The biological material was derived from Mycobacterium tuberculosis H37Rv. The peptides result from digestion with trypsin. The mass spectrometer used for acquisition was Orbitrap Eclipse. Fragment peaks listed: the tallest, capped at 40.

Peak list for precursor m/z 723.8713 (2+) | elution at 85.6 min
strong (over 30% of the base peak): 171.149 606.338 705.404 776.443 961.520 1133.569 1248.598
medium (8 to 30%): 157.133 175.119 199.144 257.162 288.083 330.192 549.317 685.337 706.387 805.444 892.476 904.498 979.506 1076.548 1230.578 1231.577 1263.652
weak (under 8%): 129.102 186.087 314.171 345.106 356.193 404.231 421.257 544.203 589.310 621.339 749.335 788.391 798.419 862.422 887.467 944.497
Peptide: VVDGDGQAVGGAFVR (prob. 99%)
Error: +1.2 ppm | Intensity explained: 79% | Protein: Uncharacterized protein Rv0814c (sseC2, P0CG95) | Protein's organism: Mycobacterium tuberculosis
Fragment matches:
606.338  y6
1248.598  y13
776.443  y8
171.149  a2
961.520  y10
705.404  y7
1133.569  y12
175.119  y1
904.498  y9
199.144  b2
1076.548  y11
1231.577  y13-17
549.317  y5
1230.578  y13-18
288.083  internal DGD
257.162  y2-17
944.497  y10-17
421.257  y3
404.231  y3-17
314.171  b3
589.310  y6-17
356.193  internal GQAV
186.087  internal GQ
345.106  internal DGDG
887.467  y9-17